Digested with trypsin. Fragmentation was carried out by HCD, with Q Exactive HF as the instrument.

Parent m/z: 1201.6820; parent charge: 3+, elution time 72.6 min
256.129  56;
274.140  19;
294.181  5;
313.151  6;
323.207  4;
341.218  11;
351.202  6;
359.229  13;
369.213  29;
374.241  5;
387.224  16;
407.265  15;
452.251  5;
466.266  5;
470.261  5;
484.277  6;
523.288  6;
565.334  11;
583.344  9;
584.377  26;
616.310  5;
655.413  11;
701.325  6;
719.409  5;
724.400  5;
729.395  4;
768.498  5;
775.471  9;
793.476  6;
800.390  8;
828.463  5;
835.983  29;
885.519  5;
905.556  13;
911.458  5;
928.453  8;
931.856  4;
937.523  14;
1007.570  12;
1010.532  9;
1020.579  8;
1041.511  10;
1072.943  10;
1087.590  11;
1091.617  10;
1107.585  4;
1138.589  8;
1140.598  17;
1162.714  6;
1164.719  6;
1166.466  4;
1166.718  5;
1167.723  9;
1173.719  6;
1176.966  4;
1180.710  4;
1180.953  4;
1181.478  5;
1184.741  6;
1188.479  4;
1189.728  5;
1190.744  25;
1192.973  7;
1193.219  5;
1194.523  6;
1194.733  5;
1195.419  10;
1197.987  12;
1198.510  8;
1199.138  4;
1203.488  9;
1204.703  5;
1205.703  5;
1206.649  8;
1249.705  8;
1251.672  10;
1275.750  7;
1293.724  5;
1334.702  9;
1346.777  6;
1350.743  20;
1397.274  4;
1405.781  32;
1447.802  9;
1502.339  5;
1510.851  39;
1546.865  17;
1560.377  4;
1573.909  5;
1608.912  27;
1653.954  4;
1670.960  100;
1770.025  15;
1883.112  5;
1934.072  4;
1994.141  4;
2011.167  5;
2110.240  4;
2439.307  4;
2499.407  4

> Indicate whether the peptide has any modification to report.
No modifications to list.

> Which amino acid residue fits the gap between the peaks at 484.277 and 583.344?
The residue mass of valine (V) is 99.068, which matches the gap of 99.067.

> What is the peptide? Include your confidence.
ATTIPVPLPQSPYQVQIVPGGLAAIADHLAPLGLGK (confidence 0.99)

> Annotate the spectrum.
* 1670.960 = y18
* 256.129 = b3-H2O
* 1510.851 = y30²⁺
* 1405.781 = y28²⁺
* 369.213 = b4-H2O
* 835.983 = y18²⁺
* 1608.912 = y32²⁺
* 584.377 = y6
* 274.140 = b3
* 387.224 = b4
* 1770.025 = y19
* 407.265 = IPVP internal
* 359.229 = a4
* 905.556 = y9
* 565.334 = b6-H2O
* 341.218 = VQI internal
* 655.413 = y7
* 1091.617 = y11
* 583.344 = b6
* 775.471 = b8-H2O
* 1020.579 = y10
* 1249.705 = y25²⁺
* 1275.750 = y13
* 793.476 = b8
* 484.277 = b5
* 1346.777 = y14
* 313.151 = PQS internal
* 523.288 = PLPQS internal
* 701.325 = PQSPYQ internal
* 1205.703 = y12 isotope
* 466.266 = b5-H2O
* 374.241 = y4
* 1573.909 = y17
* 1883.112 = y20
* 294.181 = PVP internal
* 1204.703 = y12
* 2011.167 = y21
* 768.498 = y8
* 616.310 = PYQVQ internal
* 885.519 = y19²⁺
* 1502.339 = y30-NH3²⁺
* 1560.377 = y31²⁺
* 1994.141 = y21-NH3
* 1397.274 = y28-NH3²⁺
* 729.395 = PYQVQI internal
* 2110.240 = y22

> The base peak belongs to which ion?
m/z 1670.960 corresponds to y18, i.e. the last 18 residues (PGGLAAIADHLAPLGLGK), charge 1+.